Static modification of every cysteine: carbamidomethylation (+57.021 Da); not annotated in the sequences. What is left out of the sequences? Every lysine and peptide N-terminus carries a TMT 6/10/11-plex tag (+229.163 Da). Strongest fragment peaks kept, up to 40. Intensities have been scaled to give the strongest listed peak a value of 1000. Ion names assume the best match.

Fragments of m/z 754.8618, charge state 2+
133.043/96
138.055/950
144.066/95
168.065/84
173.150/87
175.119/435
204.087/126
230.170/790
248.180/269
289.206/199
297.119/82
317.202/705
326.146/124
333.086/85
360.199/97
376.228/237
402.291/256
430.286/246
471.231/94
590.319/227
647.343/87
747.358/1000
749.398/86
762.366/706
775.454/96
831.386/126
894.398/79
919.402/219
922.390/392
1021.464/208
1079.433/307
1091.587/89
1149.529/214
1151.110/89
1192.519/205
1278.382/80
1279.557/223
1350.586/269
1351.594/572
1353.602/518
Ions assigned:
747.36,y6
230.17,whole tag
762.37,b5
317.20,b1
175.12,y1
922.39,b6
1079.43,y9
402.29,a2
430.29,b2
590.32,b3
919.40,y8
1149.53,b8
1021.46,b7
1192.52,y10
289.21,a1
360.20,y3
133.04,imm(C(cam))
471.23,y4-NH3
647.34,b4
333.09,internal CGD
894.40,a6
Putative peptide: SICGDCVQGQR, firm, 99%
Modified residues: only the fixed ones; Cleavages seen: 9 of 10; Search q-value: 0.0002; Source protein: Collagen alpha-1(XVI) chain (COL16A1, Q07092); Residues: 954-964; Observed mass: 1507.709 Da

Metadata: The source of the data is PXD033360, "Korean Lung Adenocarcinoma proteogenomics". The sample material stems from Homo sapiens. Conditions of this sample: material: lung tissue; clinical group: never-smoker lung adenocarcinoma without EGFR or ALK alteration; extract: tryptic peptides, high-pH reversed-phase fraction, global proteome; fraction: 4. Cleavage enzyme: trypsin. Spectra were recorded on Q Exactive using HCD fragmentation.